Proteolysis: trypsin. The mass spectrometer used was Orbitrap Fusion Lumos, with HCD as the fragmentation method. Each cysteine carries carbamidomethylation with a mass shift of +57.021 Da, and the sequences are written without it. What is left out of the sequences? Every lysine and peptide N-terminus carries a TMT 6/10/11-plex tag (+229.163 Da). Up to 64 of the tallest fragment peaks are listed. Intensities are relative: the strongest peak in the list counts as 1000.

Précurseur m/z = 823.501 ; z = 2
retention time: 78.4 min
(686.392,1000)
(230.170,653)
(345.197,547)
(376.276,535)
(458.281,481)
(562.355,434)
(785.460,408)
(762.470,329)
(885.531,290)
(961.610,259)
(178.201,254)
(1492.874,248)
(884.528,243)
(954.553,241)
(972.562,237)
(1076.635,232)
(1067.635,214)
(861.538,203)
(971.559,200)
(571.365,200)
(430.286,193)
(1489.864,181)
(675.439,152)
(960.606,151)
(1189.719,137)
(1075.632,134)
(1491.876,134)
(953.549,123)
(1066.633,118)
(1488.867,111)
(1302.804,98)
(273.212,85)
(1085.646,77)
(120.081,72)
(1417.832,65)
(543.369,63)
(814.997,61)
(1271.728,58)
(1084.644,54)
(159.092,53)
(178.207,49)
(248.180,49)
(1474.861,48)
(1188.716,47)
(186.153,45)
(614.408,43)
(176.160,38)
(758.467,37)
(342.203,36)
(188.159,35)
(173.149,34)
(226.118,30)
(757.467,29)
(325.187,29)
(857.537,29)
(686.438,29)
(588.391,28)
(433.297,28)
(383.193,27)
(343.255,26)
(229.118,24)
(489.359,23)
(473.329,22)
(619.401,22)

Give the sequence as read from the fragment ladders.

Precursor record: m/z 823.501 | charge 2+ | neutral mass 1644.987 Da.

The y ions, taken from the C-terminus, build up from water plus a proton (19.018):
y1 376.276: +357.258 = K(+229.16)
y2 562.355: +186.079 = W
y3 675.439: +113.084 = L/I
y4 762.470: +87.031 = S
y5 861.538: +99.068 = V
y6 960.606: +99.068 = V
y7 1075.632: +115.026 = D
y8 1188.716: +113.084 = L/I
From the last y ion to the whole peptide (MH+): 457.28 = a gap that may be D + L/I, or E + V, after taking off the terminal +229.16 (this step gives no order)

b ladder from the N-terminus, baseline proton = 1.007:
b1 345.197: +344.190 = D with the terminal +229.16
b2 458.281: +113.084 = L/I
b3 571.365: +113.084 = L/I
b4 686.392: +115.027 = D
b5 785.460: +99.068 = V
b6 884.528: +99.068 = V
b7 971.559: +87.031 = S
b8 1084.644: +113.085 = L/I
Last b ion to MH+ minus water: 543.34 = a gap that may be K(+229.16) + W (this step gives no order)

The peptide comes out as DLIDVVSLWK, calculated mass 1644.986 Da. The steps do not tell L from I, so the letters chosen there are not shown by the ladders.

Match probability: 0.99
Labelled peaks: 159.092 (imm. W); 229.118 (internal-ID); 230.170 (whole tag); 342.203 (internal-LID); 345.197 (b1); 376.276 (y1); 430.286 (a2); 458.281 (b2); 543.369 (a3); 562.355 (y2); 571.365 (b3); 675.439 (y3); 686.392 (b4); 757.467 (a5); 762.470 (y4); 785.460 (b5); 861.538 (y5); 884.528 (b6); 953.549 (b7-H2O); 960.606 (y6); 971.559 (b7); 972.562 (b7 13C); 1066.633 (b8-H2O); 1075.632 (y7); 1084.644 (b8); 1188.716 (y8)